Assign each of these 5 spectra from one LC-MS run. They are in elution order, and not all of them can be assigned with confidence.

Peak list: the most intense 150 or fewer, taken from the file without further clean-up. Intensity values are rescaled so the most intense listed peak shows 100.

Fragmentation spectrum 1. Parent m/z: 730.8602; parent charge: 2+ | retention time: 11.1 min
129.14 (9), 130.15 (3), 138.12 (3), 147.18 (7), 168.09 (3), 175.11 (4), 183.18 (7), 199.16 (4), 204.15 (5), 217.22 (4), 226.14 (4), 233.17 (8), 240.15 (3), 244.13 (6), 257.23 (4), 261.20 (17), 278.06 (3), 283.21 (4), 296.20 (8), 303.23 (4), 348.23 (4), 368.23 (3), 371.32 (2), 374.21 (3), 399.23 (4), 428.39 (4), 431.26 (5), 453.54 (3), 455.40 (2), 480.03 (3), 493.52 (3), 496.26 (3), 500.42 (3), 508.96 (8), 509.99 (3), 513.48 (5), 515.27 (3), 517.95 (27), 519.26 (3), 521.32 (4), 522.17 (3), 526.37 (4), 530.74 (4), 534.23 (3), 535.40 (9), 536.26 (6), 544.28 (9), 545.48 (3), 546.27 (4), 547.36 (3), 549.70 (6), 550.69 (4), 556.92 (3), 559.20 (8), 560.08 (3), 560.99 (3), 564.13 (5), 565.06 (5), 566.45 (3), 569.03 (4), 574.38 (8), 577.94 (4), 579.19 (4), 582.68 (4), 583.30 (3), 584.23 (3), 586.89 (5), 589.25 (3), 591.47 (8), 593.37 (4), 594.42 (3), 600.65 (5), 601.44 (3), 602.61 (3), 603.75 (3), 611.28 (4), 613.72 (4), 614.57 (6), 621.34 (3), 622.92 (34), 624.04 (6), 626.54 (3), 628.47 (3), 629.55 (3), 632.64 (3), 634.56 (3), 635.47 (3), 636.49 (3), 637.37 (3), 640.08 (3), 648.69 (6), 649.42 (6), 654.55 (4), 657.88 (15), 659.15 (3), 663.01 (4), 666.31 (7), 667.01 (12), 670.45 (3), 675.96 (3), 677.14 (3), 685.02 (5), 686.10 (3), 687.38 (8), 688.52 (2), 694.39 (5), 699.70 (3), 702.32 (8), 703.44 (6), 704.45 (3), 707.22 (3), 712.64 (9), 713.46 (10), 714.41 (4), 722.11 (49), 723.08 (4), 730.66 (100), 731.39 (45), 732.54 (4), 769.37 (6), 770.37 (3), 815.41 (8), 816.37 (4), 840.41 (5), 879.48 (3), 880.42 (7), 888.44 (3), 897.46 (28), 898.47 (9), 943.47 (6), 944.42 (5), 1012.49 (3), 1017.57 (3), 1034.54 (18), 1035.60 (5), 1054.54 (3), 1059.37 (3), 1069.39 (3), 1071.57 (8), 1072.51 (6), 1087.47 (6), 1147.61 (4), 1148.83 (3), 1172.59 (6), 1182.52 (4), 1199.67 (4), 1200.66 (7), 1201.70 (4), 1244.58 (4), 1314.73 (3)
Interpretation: ESMPELSVAQQNK
Match confidence: very low
Precursor neutral mass: 1459.706 Da
Annotation: y1 = 147.18, y2 = 261.20, y9++ = 508.96, y11 = 1244.58, y11++ = 622.92, b2 = 217.22, b3 = 348.23, b5 = 574.38, b11 = 1200.66, y1-H2O = 129.14, y2-NH3 = 244.13, y3-H2O = 371.32, b2-H2O = 199.16, b10-H2O = 1054.54, b11-H2O = 1182.52, a5 = 546.27, y6 or b6 = 687.38, parent-H2O++ = 722.11, b11 13C = 1201.70

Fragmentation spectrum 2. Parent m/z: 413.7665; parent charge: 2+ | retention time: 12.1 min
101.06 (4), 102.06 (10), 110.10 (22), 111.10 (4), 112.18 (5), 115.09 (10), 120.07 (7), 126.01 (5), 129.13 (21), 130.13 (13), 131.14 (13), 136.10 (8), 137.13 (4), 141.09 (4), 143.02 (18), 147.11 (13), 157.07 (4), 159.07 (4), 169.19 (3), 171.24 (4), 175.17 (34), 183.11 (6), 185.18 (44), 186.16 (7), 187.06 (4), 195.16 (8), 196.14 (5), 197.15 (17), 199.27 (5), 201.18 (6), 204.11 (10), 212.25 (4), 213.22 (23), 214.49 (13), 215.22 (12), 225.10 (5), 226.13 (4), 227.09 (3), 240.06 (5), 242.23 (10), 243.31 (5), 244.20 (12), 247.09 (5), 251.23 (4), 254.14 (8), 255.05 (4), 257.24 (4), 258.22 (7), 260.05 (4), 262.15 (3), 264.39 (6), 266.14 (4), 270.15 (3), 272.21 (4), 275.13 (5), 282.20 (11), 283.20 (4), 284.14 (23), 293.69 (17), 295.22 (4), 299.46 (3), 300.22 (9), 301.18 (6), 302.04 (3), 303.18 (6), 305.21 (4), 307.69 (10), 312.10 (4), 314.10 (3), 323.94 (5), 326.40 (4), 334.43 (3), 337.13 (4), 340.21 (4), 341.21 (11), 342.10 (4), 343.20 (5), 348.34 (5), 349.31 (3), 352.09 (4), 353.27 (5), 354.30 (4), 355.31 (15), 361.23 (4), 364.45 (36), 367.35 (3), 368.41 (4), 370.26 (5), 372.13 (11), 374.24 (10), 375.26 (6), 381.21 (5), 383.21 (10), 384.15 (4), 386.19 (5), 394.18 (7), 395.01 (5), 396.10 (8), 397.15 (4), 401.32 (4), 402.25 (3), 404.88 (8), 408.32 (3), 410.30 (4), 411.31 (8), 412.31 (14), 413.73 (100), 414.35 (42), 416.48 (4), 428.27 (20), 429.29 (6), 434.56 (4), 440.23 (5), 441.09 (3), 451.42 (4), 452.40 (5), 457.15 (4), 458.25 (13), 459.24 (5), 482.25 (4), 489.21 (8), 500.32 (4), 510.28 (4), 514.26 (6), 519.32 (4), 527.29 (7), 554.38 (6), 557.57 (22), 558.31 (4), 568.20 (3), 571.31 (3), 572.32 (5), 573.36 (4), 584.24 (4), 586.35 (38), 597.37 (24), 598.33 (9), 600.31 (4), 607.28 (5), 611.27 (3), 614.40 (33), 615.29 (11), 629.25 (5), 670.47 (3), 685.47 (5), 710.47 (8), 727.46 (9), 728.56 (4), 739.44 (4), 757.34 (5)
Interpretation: VLSVPRR
Match confidence: medium
Precursor neutral mass: 825.518 Da
Annotation: y1 = 175.17, y3 = 428.27, y4 = 527.29, y5 = 614.40, y6 = 727.46, y6++ = 364.45, b2 = 213.22, b3 = 300.22, y2-NH3 = 314.10, b2-H2O = 195.16, b3-H2O = 282.20, a2 = 185.18, a3 = 272.21, parent-H2O++ = 404.88, y3 13C = 429.29, y5 13C = 615.29, y6 13C = 728.56

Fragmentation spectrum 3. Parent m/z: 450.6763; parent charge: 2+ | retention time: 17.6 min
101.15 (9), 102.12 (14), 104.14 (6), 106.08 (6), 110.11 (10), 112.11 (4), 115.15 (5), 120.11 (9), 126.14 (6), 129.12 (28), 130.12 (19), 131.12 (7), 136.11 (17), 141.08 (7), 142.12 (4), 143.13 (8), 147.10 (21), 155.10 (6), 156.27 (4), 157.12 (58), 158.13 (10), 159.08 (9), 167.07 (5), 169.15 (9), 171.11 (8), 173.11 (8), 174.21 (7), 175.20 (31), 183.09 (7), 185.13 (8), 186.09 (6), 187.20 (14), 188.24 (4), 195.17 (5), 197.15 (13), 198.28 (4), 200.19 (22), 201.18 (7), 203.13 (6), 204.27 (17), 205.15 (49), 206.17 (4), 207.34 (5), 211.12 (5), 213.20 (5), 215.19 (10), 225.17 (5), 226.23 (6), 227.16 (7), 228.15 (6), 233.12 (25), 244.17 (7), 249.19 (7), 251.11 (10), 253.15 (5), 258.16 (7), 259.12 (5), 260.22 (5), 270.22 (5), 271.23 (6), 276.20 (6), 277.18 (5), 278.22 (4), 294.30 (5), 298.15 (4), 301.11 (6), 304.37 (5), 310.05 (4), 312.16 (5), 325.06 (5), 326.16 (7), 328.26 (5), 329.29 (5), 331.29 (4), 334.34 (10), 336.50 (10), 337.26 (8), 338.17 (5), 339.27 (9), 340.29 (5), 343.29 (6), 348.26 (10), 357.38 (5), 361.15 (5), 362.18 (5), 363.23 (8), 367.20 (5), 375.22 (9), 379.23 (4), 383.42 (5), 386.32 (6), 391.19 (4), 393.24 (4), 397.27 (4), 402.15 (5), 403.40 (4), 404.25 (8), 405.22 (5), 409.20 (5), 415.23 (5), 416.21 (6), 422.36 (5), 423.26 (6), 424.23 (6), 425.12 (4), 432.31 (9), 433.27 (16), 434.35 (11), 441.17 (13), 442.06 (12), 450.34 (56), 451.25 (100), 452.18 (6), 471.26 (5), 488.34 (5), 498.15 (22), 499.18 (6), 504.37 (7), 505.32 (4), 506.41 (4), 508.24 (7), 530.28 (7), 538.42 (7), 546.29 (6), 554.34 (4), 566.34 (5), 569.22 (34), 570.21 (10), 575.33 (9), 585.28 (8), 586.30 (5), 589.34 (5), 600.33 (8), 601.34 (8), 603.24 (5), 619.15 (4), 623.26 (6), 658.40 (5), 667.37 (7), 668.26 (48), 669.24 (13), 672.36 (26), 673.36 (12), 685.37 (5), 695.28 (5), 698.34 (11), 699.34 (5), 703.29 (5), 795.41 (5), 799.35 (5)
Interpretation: unassigned
Precursor neutral mass: 899.338 Da

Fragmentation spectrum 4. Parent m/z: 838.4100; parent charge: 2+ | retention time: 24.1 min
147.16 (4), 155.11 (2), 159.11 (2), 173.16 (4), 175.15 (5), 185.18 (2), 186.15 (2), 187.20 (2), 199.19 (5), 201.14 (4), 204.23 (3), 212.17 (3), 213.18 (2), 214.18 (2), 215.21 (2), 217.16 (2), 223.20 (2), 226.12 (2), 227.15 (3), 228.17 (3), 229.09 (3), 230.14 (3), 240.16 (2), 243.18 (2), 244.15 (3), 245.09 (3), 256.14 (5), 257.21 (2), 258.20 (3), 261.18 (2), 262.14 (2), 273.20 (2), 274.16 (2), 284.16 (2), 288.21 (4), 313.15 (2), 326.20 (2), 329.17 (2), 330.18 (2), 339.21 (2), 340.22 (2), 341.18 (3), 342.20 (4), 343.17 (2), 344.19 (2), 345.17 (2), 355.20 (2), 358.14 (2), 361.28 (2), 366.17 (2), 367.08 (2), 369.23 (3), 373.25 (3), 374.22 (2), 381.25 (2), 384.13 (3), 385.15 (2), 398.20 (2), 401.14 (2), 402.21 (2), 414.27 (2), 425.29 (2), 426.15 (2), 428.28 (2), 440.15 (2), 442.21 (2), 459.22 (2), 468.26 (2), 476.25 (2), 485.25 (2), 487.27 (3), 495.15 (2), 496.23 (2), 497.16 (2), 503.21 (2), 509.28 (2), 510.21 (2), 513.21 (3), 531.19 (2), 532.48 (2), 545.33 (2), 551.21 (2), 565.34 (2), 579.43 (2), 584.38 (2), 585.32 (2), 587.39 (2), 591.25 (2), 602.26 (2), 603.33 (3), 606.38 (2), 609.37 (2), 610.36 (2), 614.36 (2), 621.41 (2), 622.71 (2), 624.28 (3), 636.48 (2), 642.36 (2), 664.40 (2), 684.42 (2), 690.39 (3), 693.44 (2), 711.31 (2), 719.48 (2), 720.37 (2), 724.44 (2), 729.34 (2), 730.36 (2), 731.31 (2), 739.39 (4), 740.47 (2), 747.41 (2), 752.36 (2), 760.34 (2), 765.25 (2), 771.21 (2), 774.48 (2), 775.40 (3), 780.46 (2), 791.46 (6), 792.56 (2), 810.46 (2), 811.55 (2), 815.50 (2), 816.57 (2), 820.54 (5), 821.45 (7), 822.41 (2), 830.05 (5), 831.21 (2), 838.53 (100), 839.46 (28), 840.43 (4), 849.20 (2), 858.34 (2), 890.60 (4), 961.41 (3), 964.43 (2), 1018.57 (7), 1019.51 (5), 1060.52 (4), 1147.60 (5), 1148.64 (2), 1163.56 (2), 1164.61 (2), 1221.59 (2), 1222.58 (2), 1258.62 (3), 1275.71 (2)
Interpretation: not identified
Precursor neutral mass: 1674.805 Da

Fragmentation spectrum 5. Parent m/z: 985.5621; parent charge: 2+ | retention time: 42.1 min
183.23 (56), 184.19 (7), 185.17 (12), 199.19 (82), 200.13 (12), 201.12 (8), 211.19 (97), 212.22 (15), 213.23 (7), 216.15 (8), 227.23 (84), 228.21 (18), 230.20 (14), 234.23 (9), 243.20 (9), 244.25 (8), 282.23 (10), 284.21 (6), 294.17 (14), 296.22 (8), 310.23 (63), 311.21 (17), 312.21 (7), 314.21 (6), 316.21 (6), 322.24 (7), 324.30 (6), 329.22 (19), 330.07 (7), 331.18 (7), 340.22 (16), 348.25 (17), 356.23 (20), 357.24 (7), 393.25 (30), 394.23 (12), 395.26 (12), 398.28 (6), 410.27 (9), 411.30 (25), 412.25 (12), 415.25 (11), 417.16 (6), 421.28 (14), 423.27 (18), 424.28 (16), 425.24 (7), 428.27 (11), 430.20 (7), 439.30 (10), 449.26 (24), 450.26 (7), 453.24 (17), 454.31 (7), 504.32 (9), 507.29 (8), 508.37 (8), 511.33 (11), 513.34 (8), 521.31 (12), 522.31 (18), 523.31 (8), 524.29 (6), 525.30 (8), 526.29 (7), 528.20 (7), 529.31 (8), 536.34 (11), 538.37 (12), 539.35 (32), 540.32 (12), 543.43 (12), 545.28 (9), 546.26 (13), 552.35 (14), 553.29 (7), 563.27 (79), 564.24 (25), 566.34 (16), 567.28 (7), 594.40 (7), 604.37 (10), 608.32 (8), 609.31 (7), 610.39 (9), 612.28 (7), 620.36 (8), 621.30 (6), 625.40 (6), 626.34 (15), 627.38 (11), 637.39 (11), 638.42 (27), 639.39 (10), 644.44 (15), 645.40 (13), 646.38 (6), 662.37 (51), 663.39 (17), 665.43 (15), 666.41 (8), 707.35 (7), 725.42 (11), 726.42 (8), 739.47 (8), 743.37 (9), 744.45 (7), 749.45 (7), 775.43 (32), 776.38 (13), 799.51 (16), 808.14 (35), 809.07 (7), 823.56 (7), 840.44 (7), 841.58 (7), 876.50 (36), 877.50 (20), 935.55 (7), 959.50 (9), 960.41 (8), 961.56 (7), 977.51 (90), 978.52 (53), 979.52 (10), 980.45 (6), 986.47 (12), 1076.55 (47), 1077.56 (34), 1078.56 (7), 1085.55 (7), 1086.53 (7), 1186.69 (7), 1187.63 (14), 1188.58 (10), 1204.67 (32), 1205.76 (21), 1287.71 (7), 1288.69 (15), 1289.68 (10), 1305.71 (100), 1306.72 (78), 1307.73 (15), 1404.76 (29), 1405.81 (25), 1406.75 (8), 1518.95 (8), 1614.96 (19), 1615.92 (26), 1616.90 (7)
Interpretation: LLEPLVTQVTTLVNTNSK
Match confidence: fairly high
Alternative assignments: LLEPLVTQVTTLVNTSNK (very low)
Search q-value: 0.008
Species: Mus musculus
Precursor neutral mass: 1969.110 Da
Annotation (best match): y2 = 234.23, y3 = 348.25, y4 = 449.26, y5 = 563.27, y6 = 662.37, y7 = 775.43, y8 = 876.50, y9 = 977.51, y10 = 1076.55, y11 = 1204.67, y12 = 1305.71, y13 = 1404.76, y15 = 1614.96, y15++ = 808.14, b2 = 227.23, b3 = 356.23, b4 = 453.24, b5 = 566.34, b6 = 665.43, y2-H2O = 216.15, y3-NH3 = 331.18, y5-H2O = 545.28, y5-NH3 = 546.26, y9-H2O = 959.50, y11-H2O = 1186.69, y11-NH3 = 1187.63, y12-H2O = 1287.71, y12-NH3 = 1288.69, b7-NH3 = 749.45, a2 = 199.19, a5 = 538.37, a6 = 637.39, b3 13C = 357.24, y4 13C = 450.26, y5 13C = 564.24, b5 13C = 567.28, y6 13C = 663.39, b6 13C = 666.41, y7 13C = 776.38, y9 13C = 978.52, y10 13C = 1077.56, y11-NH3 13C = 1188.58, y11 13C = 1205.76, y12-NH3 13C = 1289.68, y12 13C = 1306.72, y13 13C = 1405.81

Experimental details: The sample material stems from Mus musculus. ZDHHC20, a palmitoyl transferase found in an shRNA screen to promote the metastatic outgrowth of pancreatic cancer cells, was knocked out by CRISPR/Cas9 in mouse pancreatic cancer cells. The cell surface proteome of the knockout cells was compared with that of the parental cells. Sample details: material: pancreatic cancer cells; genotype: wild type (parental); extract: cell surface biotinylation enrichment. Protease for the digest: trypsin. The spectra come from Orbitrap Fusion Lumos, and fragmentation was by HCD. Fragment tolerance: 0.5 m/z.